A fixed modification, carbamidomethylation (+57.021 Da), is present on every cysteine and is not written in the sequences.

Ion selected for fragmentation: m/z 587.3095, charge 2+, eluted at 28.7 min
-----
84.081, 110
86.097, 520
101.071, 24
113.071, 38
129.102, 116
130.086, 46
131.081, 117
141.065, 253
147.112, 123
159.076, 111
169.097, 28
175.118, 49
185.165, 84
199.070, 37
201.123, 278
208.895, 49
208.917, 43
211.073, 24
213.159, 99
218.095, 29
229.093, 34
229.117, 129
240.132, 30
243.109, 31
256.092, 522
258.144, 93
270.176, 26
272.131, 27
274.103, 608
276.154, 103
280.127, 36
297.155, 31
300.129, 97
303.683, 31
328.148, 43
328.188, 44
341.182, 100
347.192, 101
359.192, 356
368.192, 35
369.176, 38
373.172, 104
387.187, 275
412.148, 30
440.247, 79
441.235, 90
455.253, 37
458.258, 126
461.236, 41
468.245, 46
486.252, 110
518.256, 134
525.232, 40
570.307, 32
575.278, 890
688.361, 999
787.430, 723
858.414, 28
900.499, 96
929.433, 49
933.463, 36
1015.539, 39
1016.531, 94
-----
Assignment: GTDIVLGGNAEK
Estimated confidence: 0.99
Modified residues: none
Formula: C49H84N14O19
Theoretical neutral mass: 1172.6037 Da
Matched intensity: 84%
Explained peaks: 84.08 (immonium K-NH3), 86.10 (immonium L/I), 129.10 (y1-H2O), 130.09 (y1-NH3), 131.08 (a2), 141.07 (b2-H2O), 147.11 (y1), 159.08 (b2), 185.17 (int(IV-CO)), 201.12 (int(DI-CO)), 213.16 (int(IV)), 229.09 (int(GGN)), 229.12 (int(DI)), 243.11 (int(GNA)), 256.09 (b3-H2O), 258.14 (y2-H2O), 274.10 (b3), 276.15 (y2), 300.13 (int(GGNA)), 328.19 (int(DIV)), 347.19 (y3), 359.19 (a4), 369.18 (b4-H2O), 387.19 (b4), 458.26 (a5), 461.24 (y4), 468.25 (b5-H2O), 486.25 (b5), 518.26 (y5), 575.28 (y6), 688.36 (y7), 787.43 (y8), 1015.54 (y10)

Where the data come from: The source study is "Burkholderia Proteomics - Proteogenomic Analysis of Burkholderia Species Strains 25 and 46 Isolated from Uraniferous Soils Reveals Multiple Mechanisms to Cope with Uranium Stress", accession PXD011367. Sample source (organism): Burkholderia sp. H5.7(2011). The sample: strain: SRS-46; genome: SAMN08567954; material: cells; treatment: untreated (no uranium); dose: 0 µM uranium; time: 1 day; medium: 4 M medium with 0.04% yeast extract. The proteins underwent trypsin digestion. Acquired on Q Exactive.